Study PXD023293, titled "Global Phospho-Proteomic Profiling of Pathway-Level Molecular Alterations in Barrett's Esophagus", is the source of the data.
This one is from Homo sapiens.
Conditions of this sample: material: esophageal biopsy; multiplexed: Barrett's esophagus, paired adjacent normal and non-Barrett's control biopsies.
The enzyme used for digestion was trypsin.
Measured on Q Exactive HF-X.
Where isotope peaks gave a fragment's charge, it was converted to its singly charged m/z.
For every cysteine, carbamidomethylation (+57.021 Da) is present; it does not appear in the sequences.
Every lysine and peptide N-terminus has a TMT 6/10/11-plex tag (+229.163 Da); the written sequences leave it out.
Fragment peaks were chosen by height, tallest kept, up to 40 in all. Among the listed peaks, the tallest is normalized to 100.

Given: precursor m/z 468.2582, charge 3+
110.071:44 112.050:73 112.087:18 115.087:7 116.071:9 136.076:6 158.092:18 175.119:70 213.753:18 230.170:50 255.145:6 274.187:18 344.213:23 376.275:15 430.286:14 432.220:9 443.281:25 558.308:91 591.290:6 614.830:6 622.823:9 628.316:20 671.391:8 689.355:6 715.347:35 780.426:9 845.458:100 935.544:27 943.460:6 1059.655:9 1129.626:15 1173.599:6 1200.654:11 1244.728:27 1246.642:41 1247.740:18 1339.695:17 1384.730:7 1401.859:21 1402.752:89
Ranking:
1) NVDLSGRQER, secure, 99%
PTMs: only the fixed ones; Molecular formula: C54[13C]4H100N19[15N]O20; Calculated mass: 1401.7527 Da; Mass error: +0.0 ppm; Intensity explained: 56%; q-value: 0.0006; Organism: Homo sapiens; Precursor neutral mass: 1401.753 Da; Residues whose order the peaks leave open: S5-R7, Q8-E9
Marked peaks: {"y1": 175.119, "y3": 432.220, "y7": 845.458, "b1": 344.213, "b2": 443.281, "b3": 558.308, "b4": 671.391, "b9 2+": 614.830, "y1-NH3": 158.092, "y5-NH3": 628.316, "y6-NH3": 715.347, "y8-NH3": 943.460, "precursor": 1402.752, "immonium R-NH3": 112.087, "tag ion": 230.170}